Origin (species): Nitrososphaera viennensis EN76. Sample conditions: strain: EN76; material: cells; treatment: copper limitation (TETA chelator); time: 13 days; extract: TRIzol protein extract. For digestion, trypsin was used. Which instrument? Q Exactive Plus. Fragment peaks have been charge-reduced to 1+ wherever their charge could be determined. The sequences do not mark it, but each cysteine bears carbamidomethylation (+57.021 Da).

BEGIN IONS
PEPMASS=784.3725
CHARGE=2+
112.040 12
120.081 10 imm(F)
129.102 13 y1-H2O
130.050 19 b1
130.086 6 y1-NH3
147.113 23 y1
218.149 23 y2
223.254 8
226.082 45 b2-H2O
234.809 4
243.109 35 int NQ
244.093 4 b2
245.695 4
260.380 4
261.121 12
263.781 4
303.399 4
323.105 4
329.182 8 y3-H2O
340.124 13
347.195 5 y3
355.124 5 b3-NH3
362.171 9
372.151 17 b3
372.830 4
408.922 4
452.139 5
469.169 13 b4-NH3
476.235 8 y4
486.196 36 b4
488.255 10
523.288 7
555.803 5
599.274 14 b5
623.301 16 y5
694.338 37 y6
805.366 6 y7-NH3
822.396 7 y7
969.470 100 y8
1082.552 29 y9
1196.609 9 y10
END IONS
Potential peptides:
* [Acetyl]-SNQNIFQAFEEAK, probability 0.99
Mods: acetylation on the N-terminus
Elemental formula: C69H102N18O24
Calculated monoisotopic mass: 1566.7314 Da
Mass error: -0.6 ppm
Share of listed intensity explained: 81%
Backbone bonds with an ion: 12 of 12
Species: Nitrososphaera viennensis
Precursor neutral mass: 1566.730 Da
Stretches of unproven order: none